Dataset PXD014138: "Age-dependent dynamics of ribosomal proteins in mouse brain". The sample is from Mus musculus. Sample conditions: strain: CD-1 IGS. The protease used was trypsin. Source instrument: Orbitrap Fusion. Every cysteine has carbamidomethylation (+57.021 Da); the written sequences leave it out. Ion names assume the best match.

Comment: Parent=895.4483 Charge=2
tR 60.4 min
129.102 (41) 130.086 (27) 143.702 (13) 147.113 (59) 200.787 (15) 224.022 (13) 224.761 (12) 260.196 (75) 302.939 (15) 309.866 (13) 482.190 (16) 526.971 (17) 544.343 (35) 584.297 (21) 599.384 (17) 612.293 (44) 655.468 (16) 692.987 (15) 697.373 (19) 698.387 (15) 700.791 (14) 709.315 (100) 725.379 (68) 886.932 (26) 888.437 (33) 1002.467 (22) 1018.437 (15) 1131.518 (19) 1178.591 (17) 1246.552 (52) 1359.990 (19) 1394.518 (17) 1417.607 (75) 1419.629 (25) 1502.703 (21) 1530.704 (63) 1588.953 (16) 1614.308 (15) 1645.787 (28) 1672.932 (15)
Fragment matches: {"147.113": "y(1) +K", "260.196": "y(2) +I", "544.343": "y(5) +NGI", "1178.591": "y(10)", "612.293": "b(5)", "725.379": "b(6) +I", "888.437": "b(7) +Y", "1002.467": "b(8) +N", "1131.518": "b(9) +E", "1246.552": "b(10) +D", "1417.607": "b(12) +NG", "709.315": "b(12)++", "1530.704": "b(13) +I", "129.102": "y(1)-H2O", "130.086": "y(1)-NH3", "482.190": "b(4)-NH3", "700.791": "b(12)-NH3++", "584.297": "a(5)", "1502.703": "a(13)", "886.932": "p-NH3++"}
Putative peptide: (+27.99)-RGPCIIYNEDNGIIK
Estimated confidence: 0.75
Measured neutral mass: 1788.882 Da